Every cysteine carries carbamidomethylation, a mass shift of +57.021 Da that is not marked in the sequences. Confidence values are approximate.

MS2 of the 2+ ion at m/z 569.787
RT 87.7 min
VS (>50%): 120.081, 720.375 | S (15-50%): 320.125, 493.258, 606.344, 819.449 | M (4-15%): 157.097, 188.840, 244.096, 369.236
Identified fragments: 493.258 (y4); 606.344 (y5 +L); 720.375 (y6 +N); 819.449 (y7 +V); 320.125 (b3 +GDF); 120.081 (immonium F)
Sequence: GDFVNLNFGR
Est. probability: 90%
Modifications: none
Calculated monoisotopic mass: 1137.5567 Da
Matched intensity: 86%
Neutral mass: 1137.559 Da

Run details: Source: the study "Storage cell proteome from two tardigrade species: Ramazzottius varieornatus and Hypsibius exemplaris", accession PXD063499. The study covers Ramazzottius varieornatus and Hypsibius exemplaris. Conditions of this sample: material: storage cells; treatment: starved 48 h. Peptides were generated by digestion with trypsin. Acquisition details: instrument Orbitrap Exploris 480, fragmentation HCD.